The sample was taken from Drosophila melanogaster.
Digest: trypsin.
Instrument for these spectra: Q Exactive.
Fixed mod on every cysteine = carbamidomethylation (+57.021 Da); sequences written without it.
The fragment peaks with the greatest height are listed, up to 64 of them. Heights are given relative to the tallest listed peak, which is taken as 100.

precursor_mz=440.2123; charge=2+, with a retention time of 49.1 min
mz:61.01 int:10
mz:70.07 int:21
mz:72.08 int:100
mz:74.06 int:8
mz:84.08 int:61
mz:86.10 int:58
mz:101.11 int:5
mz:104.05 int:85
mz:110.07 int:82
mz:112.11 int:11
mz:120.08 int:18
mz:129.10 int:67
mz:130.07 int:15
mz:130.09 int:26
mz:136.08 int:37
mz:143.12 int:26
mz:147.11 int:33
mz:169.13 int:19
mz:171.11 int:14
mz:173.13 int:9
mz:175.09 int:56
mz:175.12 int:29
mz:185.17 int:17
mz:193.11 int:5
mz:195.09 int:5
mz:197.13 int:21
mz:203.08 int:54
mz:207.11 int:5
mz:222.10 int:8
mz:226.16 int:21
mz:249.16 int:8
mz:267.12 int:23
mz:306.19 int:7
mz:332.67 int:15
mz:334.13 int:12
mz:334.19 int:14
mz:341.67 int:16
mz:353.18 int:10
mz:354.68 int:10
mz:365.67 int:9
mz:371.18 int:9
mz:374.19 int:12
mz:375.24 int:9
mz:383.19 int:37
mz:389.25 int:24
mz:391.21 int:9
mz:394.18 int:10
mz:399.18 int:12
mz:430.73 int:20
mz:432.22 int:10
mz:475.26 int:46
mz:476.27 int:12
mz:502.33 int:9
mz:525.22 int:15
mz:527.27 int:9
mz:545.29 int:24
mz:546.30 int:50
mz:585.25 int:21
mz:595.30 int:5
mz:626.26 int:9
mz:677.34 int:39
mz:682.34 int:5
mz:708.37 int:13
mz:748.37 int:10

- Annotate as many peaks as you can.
  175.12 (y1+) | 475.26 (y5+) | 546.30 (y6+) | 677.34 (y7+) | 748.37 (y8+) | 203.08 (b2+) | 334.13 (b3+) | 175.09 (a2+) | 72.08 (imm(V)) | 104.05 (imm(M))

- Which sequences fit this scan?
  MAMAGVGSR
Estimated probability: 0.95

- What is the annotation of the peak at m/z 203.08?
  The signal at m/z 203.08 corresponds to b2+, namely the first 2 residues (MA), charge 1+.

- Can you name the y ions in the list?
  y1, y5, y6, y7 and y8.

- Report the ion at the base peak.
  For m/z 72.08, the assignment is imm(V): the immonium ion of valine.